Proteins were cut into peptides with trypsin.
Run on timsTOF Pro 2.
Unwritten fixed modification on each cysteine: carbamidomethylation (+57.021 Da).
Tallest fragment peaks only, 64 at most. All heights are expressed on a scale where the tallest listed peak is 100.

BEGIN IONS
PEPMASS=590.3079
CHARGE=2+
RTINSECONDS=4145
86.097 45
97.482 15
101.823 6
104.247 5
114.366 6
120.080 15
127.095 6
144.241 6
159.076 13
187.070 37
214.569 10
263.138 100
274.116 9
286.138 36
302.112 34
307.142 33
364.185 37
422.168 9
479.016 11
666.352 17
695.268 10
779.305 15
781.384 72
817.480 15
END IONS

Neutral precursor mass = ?
1178.601 Da, the result of (m/z minus 1.00728) times 2.

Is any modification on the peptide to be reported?
Nope.

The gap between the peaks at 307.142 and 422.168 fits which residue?
A difference of 115.026 is observed; it matches aspartate (D), residue mass 115.027.

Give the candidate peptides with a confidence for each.
1) DAVIFLVDCK (prob. 99%)

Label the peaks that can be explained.
307.142 [y2 +CK], 422.168 [y3 +D], 781.384 [y6 +FLV], 187.070 [b2 +DA], 286.138 [b3 +V], 159.076 [a2], 86.097 [imm. L/I], 120.080 [imm. F]